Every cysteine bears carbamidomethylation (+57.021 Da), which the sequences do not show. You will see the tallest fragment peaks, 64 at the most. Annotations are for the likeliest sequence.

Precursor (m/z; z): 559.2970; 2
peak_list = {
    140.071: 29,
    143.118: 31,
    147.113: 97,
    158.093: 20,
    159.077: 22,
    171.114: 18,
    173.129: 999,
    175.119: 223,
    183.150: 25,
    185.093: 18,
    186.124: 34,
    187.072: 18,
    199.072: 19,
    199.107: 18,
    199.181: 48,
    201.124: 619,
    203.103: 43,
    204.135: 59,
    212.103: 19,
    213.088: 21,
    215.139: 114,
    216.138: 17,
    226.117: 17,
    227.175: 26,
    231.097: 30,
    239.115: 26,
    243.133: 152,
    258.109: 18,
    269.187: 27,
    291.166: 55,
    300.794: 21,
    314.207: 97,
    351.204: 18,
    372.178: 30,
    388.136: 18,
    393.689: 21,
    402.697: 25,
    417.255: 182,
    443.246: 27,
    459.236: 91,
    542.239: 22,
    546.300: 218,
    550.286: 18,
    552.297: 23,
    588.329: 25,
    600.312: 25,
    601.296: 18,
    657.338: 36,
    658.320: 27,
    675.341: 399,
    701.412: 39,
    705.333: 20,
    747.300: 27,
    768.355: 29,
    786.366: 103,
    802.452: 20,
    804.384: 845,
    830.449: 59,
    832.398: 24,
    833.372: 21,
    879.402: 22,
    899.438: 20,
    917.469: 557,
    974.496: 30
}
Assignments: y1-NH3+ 158.093, internal EG-CO 159.077, a2+ 173.129, y1+ 175.119, internal GK 186.124, internal EG 187.072, internal LI-CO 199.181, b2+ 201.124, internal IE-CO 215.139, internal LI 227.175, internal IE 243.133, b3+ 314.207, internal IEE 372.178, internal EEE 388.136, y7-H2O++ 393.689, y7++ 402.697, y4+ 417.255, b4+ 443.246, y8++ 459.236, y5+ 546.300, parent-H2O++ 550.286, y6-H2O+ 657.338, y6-NH3+ 658.320, y6+ 675.341, y7-H2O+ 786.366, y7+ 804.384, y8+ 917.469
Ranked matches:
1. SLIEEEGGKR - secure, 99%
Modifications: none
Theoretical neutral mass: 1116.5775 Da
Explained intensity: 83%
From protein: Glycogen phosphorylase, liver form (Pygl, P09811)
Protein positions: 430-439
Species: Rattus norvegicus
Neutral mass: 1116.579 Da
Peptide ends: one end was not made by the enzyme
Order not shown by the fragments: S1-L2, G7-K9

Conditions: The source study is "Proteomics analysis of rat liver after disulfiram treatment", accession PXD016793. Derived from Rattus norvegicus. Sample details: strain: Sprague-Dawley; material: liver; treatment: disulfiram; dose: 100 mg/kg body weight; medium: standard diet; time: 12 weeks. The digest was prepared with trypsin. Acquisition details: instrument Q Exactive, fragmentation HCD.